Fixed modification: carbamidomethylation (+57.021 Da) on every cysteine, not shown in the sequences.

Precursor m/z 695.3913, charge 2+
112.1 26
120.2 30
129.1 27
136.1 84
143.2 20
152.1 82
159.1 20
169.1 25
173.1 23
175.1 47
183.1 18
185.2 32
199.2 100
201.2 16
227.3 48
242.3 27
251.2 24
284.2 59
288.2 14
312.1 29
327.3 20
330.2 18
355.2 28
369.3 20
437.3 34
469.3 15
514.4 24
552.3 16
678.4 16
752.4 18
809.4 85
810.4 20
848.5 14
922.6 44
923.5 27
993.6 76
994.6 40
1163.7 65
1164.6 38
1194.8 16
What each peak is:
y1 175.1
y3 437.3
y4 552.3
y6 752.4
y7 809.4
y8 922.6
y9 993.6
y11 1163.7
b2 227.3
b3 284.2
a2 199.2
a4 369.3
Y immonium 136.1
y7 M+1 810.4
y8 M+1 923.5
y9 M+1 994.6
y11 M+1 1164.6
Suggested sequence: LIGIALGAEDYVR
Posterior probability: 0.99
Modifications: none | Molecular formula: C63H104N16O19 | Theoretical neutral mass: 1388.7664 Da | Share of listed intensity explained: 59% | Bonds covered: 9 of 12 | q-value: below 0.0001 | Observed mass: 1388.768 Da | Order not fixed by the main ion series: A8-E9, Y11-V12

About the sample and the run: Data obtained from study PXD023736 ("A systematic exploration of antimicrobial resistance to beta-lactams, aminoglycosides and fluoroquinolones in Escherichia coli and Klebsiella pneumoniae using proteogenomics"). The sample is from Escherichia coli. Sample conditions: material: cell pellet; medium: Mueller-Hinton II broth; time: overnight culture. Protein cleavage by trypsin. For these measurements the instrument was Orbitrap Fusion Lumos and fragmentation was done by HCD. The fragment scans are low resolution (about ±0.5 m/z).